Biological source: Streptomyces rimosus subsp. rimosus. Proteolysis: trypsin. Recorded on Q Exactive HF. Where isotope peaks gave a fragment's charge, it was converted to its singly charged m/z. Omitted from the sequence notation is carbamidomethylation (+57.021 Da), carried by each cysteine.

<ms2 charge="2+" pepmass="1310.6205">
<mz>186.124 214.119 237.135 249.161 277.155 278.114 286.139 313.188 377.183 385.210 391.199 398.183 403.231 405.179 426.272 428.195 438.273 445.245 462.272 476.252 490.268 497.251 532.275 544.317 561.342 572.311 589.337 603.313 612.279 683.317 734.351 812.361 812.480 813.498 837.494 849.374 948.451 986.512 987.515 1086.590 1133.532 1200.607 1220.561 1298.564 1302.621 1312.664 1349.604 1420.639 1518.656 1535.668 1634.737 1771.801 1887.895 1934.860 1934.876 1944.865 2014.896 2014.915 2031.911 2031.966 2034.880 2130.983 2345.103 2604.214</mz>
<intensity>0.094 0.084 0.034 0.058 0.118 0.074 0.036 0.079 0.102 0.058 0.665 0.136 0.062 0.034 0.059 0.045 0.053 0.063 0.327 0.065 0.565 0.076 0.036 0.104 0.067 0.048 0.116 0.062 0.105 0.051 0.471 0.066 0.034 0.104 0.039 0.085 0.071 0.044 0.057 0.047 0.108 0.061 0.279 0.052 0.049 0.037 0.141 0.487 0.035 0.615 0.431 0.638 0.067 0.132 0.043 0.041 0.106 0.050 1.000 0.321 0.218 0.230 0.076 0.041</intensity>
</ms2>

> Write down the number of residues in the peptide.
It has 23 residues.

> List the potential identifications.
LYNVVPYHVDAESGQVDMAEVER, high, 99%

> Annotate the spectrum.
403.231 is y3, 532.275 is y4, 603.313 is y5, 734.351 is y6, 849.374 is y7, 948.451 is y8, 1133.532 is y10, 1220.561 is y11, 1349.604 is y12, 1420.639 is y13, 1535.668 is y14, 1634.737 is y15, 1771.801 is y16, 1934.860 is y17, 2031.911 is y18, 2130.983 is y19, 277.155 is b2, 391.199 is b3, 490.268 is b4, 589.337 is b5, 986.512 is b8, 1200.607 is b10, 2014.896 is y18-NH3, 572.311 is b5-NH3, 249.161 is a2, 462.272 is a4, 561.342 is a5, 186.124 is internal NV-CO, 214.119 is internal NV, 237.135 is internal HV, 278.114 is internal YN, 286.139 is internal VDA, 313.188 is internal NVV, 377.183 is internal YNV, 398.183 is internal PYH, 476.252 is internal YNVV, 497.251 is internal VPYH, 612.279 is internal PYHVD, 683.317 is internal PYHVDA

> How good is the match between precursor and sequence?
Referenced to the computed m/z of 1310.6210, the error is -0.4 ppm.

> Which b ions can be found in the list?
b2, b3, b4, b5, b8 and b10.

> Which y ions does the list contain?
y3, y4, y5, y6, y7, y8, y10, y11, y12, y13, y14, y15, y16, y17, y18 and y19.

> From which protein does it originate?
Serine hydroxymethyltransferase (glyA1, A0ABY3YXY0), residues 139 to 161.